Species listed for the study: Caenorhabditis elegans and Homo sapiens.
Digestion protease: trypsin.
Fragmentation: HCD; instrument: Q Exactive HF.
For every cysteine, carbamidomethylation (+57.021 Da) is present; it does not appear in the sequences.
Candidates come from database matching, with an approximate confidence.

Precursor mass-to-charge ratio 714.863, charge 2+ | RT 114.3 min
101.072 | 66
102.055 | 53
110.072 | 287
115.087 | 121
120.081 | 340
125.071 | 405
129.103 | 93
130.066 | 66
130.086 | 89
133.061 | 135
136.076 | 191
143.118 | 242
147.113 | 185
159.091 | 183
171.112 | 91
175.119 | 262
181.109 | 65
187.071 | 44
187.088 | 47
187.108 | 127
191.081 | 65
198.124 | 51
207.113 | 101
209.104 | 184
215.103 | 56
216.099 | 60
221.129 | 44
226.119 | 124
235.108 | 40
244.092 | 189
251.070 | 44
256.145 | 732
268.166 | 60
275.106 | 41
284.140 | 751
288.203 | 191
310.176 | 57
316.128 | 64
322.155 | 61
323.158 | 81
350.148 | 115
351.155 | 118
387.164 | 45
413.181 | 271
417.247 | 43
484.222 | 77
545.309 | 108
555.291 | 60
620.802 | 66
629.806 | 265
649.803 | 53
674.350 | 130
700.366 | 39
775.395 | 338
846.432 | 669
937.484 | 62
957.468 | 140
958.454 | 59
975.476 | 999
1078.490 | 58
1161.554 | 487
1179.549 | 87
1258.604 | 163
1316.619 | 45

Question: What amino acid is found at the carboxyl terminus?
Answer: The residue is arginine (R).

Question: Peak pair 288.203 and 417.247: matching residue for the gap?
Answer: The interval measures 129.044 and matches glutamate (E), residue mass 129.043.

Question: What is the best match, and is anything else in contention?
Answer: GLPWEATEQELR
Conf.: 99%

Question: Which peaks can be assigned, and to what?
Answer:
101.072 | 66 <Q immonium>
102.055 | 53 <E immonium>
110.072 | 287 <unknown>
115.087 | 121 <unknown>
120.081 | 340 <unknown>
125.071 | 405 <unknown>
129.103 | 93 <unknown>
130.066 | 66 <unknown>
130.086 | 89 <unknown>
133.061 | 135 <unknown>
136.076 | 191 <unknown>
143.118 | 242 <a2>
147.113 | 185 <unknown>
159.091 | 183 <W immonium>
171.112 | 91 <b2>
175.119 | 262 <y1>
181.109 | 65 <unknown>
187.071 | 44 <unknown>
187.088 | 47 <unknown>
187.108 | 127 <unknown>
191.081 | 65 <unknown>
198.124 | 51 <unknown>
207.113 | 101 <unknown>
209.104 | 184 <unknown>
215.103 | 56 <unknown>
216.099 | 60 <unknown>
221.129 | 44 <unknown>
226.119 | 124 <unknown>
235.108 | 40 <unknown>
244.092 | 189 <unknown>
251.070 | 44 <unknown>
256.145 | 732 <internal-PW-CO>
268.166 | 60 <b3>
275.106 | 41 <unknown>
284.140 | 751 <internal-PW>
288.203 | 191 <y2>
310.176 | 57 <unknown>
316.128 | 64 <internal-WE>
322.155 | 61 <unknown>
323.158 | 81 <unknown>
350.148 | 115 <unknown>
351.155 | 118 <unknown>
387.164 | 45 <internal-WEA>
413.181 | 271 <internal-PWE>
417.247 | 43 <y3>
484.222 | 77 <internal-PWEA>
545.309 | 108 <y4>
555.291 | 60 <unknown>
620.802 | 66 <y10-H2O(2+)>
629.806 | 265 <y10(2+)>
649.803 | 53 <unknown>
674.350 | 130 <y5>
700.366 | 39 <unknown>
775.395 | 338 <y6>
846.432 | 669 <y7>
937.484 | 62 <unknown>
957.468 | 140 <y8-H2O>
958.454 | 59 <y8-NH3>
975.476 | 999 <y8>
1078.490 | 58 <unknown>
1161.554 | 487 <y9>
1179.549 | 87 <unknown>
1258.604 | 163 <y10>
1316.619 | 45 <unknown>

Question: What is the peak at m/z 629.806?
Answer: The identity of the m/z 629.806 peak is y10(2+): the last 10 residues (PWEATEQELR), charge 2+.

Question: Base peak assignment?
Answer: m/z 975.476 represents y8, namely the last 8 residues (EATEQELR), charge 1+.